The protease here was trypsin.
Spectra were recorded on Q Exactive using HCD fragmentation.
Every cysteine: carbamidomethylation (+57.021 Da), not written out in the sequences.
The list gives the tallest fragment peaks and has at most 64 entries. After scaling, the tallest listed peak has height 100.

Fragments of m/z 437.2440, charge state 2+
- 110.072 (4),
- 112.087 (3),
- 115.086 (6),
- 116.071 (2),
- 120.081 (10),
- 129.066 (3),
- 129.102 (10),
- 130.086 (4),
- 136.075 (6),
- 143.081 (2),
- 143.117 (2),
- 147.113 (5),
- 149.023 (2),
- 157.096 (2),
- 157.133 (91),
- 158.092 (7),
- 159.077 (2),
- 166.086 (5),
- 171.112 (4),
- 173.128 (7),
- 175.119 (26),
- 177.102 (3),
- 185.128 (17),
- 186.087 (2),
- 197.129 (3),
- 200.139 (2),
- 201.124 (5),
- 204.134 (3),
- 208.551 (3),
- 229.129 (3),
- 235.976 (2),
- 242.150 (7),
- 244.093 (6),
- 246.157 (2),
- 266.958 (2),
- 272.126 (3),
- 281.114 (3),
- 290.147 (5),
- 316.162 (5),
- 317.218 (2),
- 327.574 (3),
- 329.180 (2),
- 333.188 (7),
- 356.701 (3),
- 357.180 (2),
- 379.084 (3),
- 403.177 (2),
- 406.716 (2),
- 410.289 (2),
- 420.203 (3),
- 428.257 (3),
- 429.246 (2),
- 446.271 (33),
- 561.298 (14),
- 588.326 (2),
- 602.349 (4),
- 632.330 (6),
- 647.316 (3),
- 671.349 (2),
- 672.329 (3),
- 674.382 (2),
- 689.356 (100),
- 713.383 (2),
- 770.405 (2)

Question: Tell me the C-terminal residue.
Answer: R, arginine.

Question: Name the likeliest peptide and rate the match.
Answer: {"AIGADLSAR": 0.99}

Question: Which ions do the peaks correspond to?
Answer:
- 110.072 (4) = ?,
- 112.087 (3) = Imm-R-NH3,
- 115.086 (6) = ?,
- 116.071 (2) = ?,
- 120.081 (10) = ?,
- 129.066 (3) = internal GA,
- 129.102 (10) = ?,
- 130.086 (4) = ?,
- 136.075 (6) = ?,
- 143.081 (2) = ?,
- 143.117 (2) = internal IG-CO,
- 147.113 (5) = ?,
- 149.023 (2) = ?,
- 157.096 (2) = ?,
- 157.133 (91) = a2,
- 158.092 (7) = y1-NH3,
- 159.077 (2) = internal SA,
- 166.086 (5) = ?,
- 171.112 (4) = internal IG,
- 173.128 (7) = internal LS-CO,
- 175.119 (26) = y1,
- 177.102 (3) = ?,
- 185.128 (17) = b2,
- 186.087 (2) = ?,
- 197.129 (3) = ?,
- 200.139 (2) = ?,
- 201.124 (5) = internal LS,
- 204.134 (3) = ?,
- 208.551 (3) = ?,
- 229.129 (3) = y2-NH3,
- 235.976 (2) = ?,
- 242.150 (7) = b3,
- 244.093 (6) = internal GAD,
- 246.157 (2) = y2,
- 266.958 (2) = ?,
- 272.126 (3) = ?,
- 281.114 (3) = ?,
- 290.147 (5) = ?,
- 316.162 (5) = y3-NH3,
- 317.218 (2) = ?,
- 327.574 (3) = ?,
- 329.180 (2) = ?,
- 333.188 (7) = y3,
- 356.701 (3) = ?,
- 357.180 (2) = ?,
- 379.084 (3) = ?,
- 403.177 (2) = ?,
- 406.716 (2) = ?,
- 410.289 (2) = ?,
- 420.203 (3) = ?,
- 428.257 (3) = y4-H2O,
- 429.246 (2) = y4-NH3,
- 446.271 (33) = y4,
- 561.298 (14) = y5,
- 588.326 (2) = ?,
- 602.349 (4) = ?,
- 632.330 (6) = y6,
- 647.316 (3) = ?,
- 671.349 (2) = y7-H2O,
- 672.329 (3) = y7-NH3,
- 674.382 (2) = ?,
- 689.356 (100) = y7,
- 713.383 (2) = ?,
- 770.405 (2) = ?

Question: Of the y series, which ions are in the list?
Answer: y1, y2, y3, y4, y5, y6 and y7.

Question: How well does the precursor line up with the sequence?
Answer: The calculated m/z equals 437.2431; accordingly, the error equals +2.1 ppm.